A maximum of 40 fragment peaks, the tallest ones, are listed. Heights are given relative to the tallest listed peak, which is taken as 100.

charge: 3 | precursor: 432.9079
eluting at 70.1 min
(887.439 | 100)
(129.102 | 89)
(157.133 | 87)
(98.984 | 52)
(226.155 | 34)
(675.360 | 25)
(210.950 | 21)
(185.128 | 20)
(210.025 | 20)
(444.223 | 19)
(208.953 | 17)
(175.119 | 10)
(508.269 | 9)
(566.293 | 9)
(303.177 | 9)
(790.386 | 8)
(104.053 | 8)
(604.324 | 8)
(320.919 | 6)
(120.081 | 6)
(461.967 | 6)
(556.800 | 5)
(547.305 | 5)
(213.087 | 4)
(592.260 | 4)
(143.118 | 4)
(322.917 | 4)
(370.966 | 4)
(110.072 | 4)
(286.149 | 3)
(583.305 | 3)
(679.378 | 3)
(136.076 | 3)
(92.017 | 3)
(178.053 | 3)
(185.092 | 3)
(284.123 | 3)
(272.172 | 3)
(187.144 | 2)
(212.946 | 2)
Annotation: 104.053 is imm. M, 157.133 is a(2), 175.119 is y(1), 185.092 is internal PD-CO, 185.128 is b(2), 213.087 is internal PD, 226.155 is internal PK, 284.123 is internal PDA, 286.149 is y(2)-NH3, 303.177 is y(2), 444.223 is y(8)++, 508.269 is y(9)++, 547.305 is y(4), 556.800 is y(10)++, 566.293 is internal PKPDAG, 604.324 is y(5), 675.360 is y(6), 790.386 is y(7), 887.439 is y(8)
What it could be: {"ALPKPDAGLMQR": "99%"}
Modified residues: none; Chemical formula: C56H97N17O16S; Share of listed intensity explained: 59%; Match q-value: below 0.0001; From protein: PvdJ (pvdJ, Q9I181); Observed mass: 1295.702 Da

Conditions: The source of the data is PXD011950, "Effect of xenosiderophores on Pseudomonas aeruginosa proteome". Species sampled: Pseudomonas aeruginosa PAO1. Sample conditions: strain: PAO1; material: cell lysate; medium: iron-starvation medium. Cleaved with trypsin. Recorded on Q Exactive.